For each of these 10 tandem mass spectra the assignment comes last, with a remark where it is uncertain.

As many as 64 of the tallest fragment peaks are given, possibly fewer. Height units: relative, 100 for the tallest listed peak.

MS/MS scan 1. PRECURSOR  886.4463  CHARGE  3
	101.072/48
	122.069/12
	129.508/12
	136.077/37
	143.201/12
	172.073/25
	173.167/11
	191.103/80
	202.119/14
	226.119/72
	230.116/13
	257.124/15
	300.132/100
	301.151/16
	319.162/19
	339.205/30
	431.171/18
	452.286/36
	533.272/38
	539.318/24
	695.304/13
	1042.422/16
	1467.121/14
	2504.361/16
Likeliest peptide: GNQMPDDVNALSPQIIIGAQYIQTA (fairly high)
Mods: none
Monoisotopic mass: 2656.3167 Da
Cleavages seen: 6 of 24
Peptide ends: one end was not made by the enzyme
Assigned peaks:
immonium Q 101.07
immonium Y 136.08
b2 172.07
y2 191.10
QT-28 internal 202.12
PQ internal 226.12
QT internal 230.12
GAQ internal 257.12
b3 300.13
y3-18 301.15
y3 319.16
PQI internal 339.21
b4 431.17
PQII internal 452.29
QYIQ internal 533.27
b10 1042.42

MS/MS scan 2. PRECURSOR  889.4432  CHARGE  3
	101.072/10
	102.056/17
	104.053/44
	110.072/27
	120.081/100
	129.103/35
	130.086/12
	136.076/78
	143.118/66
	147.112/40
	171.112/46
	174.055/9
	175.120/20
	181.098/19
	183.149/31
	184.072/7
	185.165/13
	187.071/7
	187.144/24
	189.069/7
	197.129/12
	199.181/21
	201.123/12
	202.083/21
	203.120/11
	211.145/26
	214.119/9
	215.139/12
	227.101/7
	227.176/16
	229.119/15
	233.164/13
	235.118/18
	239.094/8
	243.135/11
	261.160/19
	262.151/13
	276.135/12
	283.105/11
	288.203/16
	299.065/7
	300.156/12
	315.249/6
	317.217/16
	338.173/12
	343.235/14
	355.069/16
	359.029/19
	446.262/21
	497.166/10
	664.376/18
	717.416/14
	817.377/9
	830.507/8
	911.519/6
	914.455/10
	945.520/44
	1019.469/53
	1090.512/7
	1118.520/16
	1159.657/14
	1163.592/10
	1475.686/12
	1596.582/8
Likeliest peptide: ERADLTMAMVN(deam)SGETIDLSAIEGIK isolated at M+1 (medium) or ERADLTMAMVNSGETIDLSAIEGIK isolated at M+2 (very low)
A deamidated peptide is hard to tell from a heavier isotope of the unmodified one.
Assigned peaks, assuming the first:
a1 102.06
immonium M 104.05
y1-18 129.10
y1-17 130.09
y1 147.11
ADL internal 300.16
y3 317.22
y4 446.26
y7 717.42
b7 817.38
y8 830.51
y9 945.52
b9 1019.47
b10 1118.52
y11 1159.66

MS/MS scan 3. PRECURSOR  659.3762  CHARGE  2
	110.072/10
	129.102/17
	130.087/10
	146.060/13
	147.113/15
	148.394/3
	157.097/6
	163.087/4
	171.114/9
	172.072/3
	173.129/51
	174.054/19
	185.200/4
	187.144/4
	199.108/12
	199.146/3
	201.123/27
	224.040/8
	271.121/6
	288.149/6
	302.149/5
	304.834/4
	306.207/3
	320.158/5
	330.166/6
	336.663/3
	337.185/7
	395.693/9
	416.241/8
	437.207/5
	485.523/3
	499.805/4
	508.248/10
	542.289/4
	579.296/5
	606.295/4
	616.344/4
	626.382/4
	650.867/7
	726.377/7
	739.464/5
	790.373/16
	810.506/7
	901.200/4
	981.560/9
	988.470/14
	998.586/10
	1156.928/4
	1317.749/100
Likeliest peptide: MRKPIIAGNW(kyn)K (fairly high)
Mods: oxidation to kynurenine on W10
Monoisotopic mass: 1316.7387 Da
Cleavages seen: 7 of 10
Assigned peaks:
y1-18 129.10
y1-17 130.09
y1 147.11
b2-17 271.12
b2 288.15
y2-17 320.16
y2 337.19
b3 416.24
y4 508.25
y5 579.30
b5 626.38
p-17^2 650.87
b6 739.46
b7 810.51
b9 981.56
p 1317.75

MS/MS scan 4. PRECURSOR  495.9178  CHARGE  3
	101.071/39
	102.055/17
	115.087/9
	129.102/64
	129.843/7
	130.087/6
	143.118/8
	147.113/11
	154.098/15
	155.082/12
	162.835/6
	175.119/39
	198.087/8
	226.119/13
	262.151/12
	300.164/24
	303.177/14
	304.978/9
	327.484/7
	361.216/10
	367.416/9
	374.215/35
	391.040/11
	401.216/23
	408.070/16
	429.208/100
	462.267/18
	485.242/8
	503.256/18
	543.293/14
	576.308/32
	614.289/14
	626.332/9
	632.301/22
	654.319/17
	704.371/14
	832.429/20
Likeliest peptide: RE(me)EPQQQNTVSR (low) or R(me)EEPQQQNTVSR (very low) or REE(me)PQQQNTVSR (very low)
The peaks do not settle the modification site.
Assigned peaks, assuming the first:
immonium Q 101.07
immonium E 102.06
y1 175.12
PQ internal 226.12
y2 262.15
b2 300.16
y3 361.22
a3 401.22
b3 429.21
y4 462.27
y5 576.31
b5 654.32
y6 704.37
y7 832.43

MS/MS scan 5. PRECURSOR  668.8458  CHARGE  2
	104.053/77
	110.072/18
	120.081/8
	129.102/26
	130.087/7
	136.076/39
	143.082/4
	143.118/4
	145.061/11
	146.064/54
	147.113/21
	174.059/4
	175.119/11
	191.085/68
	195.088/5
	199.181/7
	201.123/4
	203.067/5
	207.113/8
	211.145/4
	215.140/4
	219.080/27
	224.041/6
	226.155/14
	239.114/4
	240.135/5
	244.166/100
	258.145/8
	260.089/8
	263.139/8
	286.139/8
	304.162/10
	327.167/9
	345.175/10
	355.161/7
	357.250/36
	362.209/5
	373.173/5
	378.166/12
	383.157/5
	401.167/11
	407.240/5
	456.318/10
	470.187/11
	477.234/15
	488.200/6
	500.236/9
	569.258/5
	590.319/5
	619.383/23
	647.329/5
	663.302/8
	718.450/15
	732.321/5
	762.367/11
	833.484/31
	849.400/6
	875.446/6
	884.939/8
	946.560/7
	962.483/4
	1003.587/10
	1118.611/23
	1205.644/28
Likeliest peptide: MSN(deam)GLDVYVLPK (high)
Mods: deamidation on N3
Monoisotopic mass: 1335.6744 Da
Cleavages seen: 11 of 11
Assigned peaks:
immonium M 104.05
y1-18 129.10
y1-17 130.09
immonium Y 136.08
y1 147.11
a2 191.09
SN(deam) internal 203.07
LP internal 211.15
b2 219.08
y2-18 226.16
y2 244.17
SN(deam)G internal 260.09
VY internal 263.14
N(deam)GL internal 286.14
y3 357.25
VYV internal 362.21
SN(deam)GL internal 373.17
DVY internal 378.17
N(deam)GLD internal 401.17
y4 456.32
DVYV internal 477.23
y5 619.38
y6 718.45
y7 833.48
y8 946.56
y9 1003.59
y10 1118.61
y11 1205.64

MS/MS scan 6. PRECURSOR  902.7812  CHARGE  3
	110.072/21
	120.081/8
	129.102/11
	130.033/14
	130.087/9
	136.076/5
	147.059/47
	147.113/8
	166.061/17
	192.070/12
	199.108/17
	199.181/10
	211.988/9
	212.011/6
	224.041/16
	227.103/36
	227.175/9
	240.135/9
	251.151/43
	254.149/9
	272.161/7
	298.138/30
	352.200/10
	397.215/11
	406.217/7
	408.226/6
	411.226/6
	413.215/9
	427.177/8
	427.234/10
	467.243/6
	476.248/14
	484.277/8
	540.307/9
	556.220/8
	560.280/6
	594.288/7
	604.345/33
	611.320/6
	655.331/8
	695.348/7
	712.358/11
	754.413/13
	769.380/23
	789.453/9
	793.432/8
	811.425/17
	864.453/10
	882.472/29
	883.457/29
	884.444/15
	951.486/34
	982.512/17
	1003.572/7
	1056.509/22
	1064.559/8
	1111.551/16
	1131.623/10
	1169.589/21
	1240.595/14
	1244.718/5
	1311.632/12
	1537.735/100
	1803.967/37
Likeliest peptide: IHTSTATVAC[+71.0371]LPEAEEVEVDIHE[+14.0157]K (low)
Assigned peaks:
immonium H 110.07
y1-18 129.10
y1-17 130.09
y1 147.11
PE-28 internal 199.11
PE internal 227.10
b2 251.15
y2-18 272.16
PEA internal 298.14
b3 352.20
b8-18^2 397.22
b8^2 406.22
y3 427.23
y4 540.31
PEAEE internal 556.22
b6 611.32
y5 655.33
b7 712.36
y6 754.41
y13^2 769.38
b8-18 793.43
b8 811.43
b9-18 864.45
b9 882.47
y7 883.46
y8 982.51
b10 1056.51
y9 1111.55
b11 1169.59
y10 1240.60
y11 1311.63
y13 1537.74

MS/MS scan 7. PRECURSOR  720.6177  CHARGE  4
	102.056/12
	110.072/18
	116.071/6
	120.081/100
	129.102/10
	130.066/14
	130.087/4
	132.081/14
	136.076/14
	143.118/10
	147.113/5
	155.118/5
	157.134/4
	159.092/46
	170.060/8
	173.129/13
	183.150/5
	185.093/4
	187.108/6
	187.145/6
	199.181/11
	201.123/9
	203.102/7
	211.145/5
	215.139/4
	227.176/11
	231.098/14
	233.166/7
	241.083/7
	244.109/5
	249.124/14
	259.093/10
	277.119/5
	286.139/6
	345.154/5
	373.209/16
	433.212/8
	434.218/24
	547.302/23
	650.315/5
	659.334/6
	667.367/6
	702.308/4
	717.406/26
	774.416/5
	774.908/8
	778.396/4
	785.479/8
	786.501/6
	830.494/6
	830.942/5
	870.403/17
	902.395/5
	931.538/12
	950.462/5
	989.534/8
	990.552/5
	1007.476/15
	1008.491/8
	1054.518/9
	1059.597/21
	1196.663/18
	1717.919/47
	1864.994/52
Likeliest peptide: WGTVEEEALFGIDVHHQTLGIIGMGR(me) (fairly high)
Mods: methylation on R26
Monoisotopic mass: 2878.4436 Da
Cleavages seen: 16 of 25
Assigned peaks:
immonium E 102.06
immonium H 110.07
immonium F 120.08
immonium W 159.09
TV-28 internal 173.13
TL-28 internal 187.15
II-28 internal 199.18
TV internal 201.12
TL internal 215.14
II internal 227.18
EE-28 internal 231.10
EE-18 internal 241.08
b2 244.11
EE internal 259.09
GID internal 286.14
b3 345.15
FGID internal 433.21
y4 434.22
y5 547.30
b17^3 650.32
y12^2 667.37
b6 702.31
y7 717.41
y14^2 774.42
b21^3 778.40
y8 830.49
y15^2 830.94
b8 902.40
y9 931.54
y18^2 989.53
y10 1059.60
y11 1196.66
y16 1717.92
y17 1864.99

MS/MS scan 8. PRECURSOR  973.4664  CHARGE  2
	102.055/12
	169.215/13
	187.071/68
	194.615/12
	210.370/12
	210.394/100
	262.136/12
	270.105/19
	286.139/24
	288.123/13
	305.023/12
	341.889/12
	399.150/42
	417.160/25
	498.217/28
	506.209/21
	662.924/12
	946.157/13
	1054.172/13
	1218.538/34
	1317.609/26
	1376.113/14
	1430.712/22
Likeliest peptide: ETGEVLVNENELIDEDK (fairly high)
Mods: none
Monoisotopic mass: 1944.9164 Da
Cleavages seen: 7 of 16
Peptide ends: one end was not made by the enzyme
Assigned peaks:
a1 102.06
GE internal 187.07
y2 262.14
b3-18 270.11
GEV internal 286.14
b3 288.12
b4-18 399.15
b4 417.16
b5-18 498.22
y4 506.21
y10 1218.54
y11 1317.61
y12 1430.71

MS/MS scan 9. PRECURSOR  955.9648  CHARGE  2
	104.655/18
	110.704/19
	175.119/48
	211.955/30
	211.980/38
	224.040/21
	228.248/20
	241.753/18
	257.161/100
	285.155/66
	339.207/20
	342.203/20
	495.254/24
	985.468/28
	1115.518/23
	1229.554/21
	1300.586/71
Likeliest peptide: AGGVINVADELYGYNAER (fairly high)
Mods: none
Monoisotopic mass: 1909.9170 Da
Cleavages seen: 5 of 17
Peptide ends: one end was not made by the enzyme
Assigned peaks:
y1 175.12
a4 257.16
b4 285.16
b6-17 495.25
y8 985.47
y10 1229.55
y11 1300.59

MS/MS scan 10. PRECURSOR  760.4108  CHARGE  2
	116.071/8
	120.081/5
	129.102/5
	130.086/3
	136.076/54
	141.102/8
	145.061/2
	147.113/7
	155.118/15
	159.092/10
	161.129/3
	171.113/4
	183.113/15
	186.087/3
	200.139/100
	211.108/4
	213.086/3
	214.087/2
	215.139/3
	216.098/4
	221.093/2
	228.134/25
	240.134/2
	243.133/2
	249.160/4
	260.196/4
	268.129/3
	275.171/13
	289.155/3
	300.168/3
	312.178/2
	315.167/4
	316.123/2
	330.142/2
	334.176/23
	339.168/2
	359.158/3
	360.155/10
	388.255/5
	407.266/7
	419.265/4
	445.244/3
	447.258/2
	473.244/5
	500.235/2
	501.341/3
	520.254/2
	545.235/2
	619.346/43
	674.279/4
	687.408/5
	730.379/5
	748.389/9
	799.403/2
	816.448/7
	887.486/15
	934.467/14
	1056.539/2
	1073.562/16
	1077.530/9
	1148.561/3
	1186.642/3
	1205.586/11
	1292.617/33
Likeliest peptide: unassigned

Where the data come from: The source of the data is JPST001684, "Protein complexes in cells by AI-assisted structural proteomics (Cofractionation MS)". The sample analysed here came from Bacillus subtilis subsp. subtilis str. 168. Protease: trypsin. Run on Q Exactive.